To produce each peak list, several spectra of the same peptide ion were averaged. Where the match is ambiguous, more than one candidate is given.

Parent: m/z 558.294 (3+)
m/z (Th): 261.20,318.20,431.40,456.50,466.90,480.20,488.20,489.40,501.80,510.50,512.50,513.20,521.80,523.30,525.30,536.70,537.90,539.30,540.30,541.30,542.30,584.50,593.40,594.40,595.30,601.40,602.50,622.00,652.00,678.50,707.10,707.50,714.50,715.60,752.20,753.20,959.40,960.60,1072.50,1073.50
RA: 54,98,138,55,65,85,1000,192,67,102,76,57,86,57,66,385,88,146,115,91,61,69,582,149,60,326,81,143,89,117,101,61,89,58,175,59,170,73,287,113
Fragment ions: 261.20 = y3, 318.20 = y4, 431.40 = y5, 480.20 = b10^2+, 488.20 = y6, 489.40 = y6 isotope, 501.80 = y11^2+, 525.30 = b6-H2O, 536.70 = b11^2+, 593.40 = b12^2+, 601.40 = y7, 602.50 = y7 isotope, 622.00 = b13^2+, 652.00 = y14^2+, 678.50 = b14^2+, 707.10 = b15^2+, 714.50 = y8, 752.20 = y16^2+, 959.40 = b10, 960.60 = b10 isotope, 1072.50 = b11, 1073.50 = b11 isotope
Putative peptide: GIAETAQC[Carbamidomethyl]GAILGIGGGK
Certainty: high, 99%
Elemental formula: C70H121N21O24S; Calculated mass: 1671.8614 Da; Matched intensity: 75%; Taxon: Escherichia coli; Stretches of unproven order: G1-I2, A3-E4, T5-Q7, C8-A10, G16-K18

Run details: Source organism: Escherichia coli. Fragmentation | CID. Fragment tolerance: 0.5 m/z.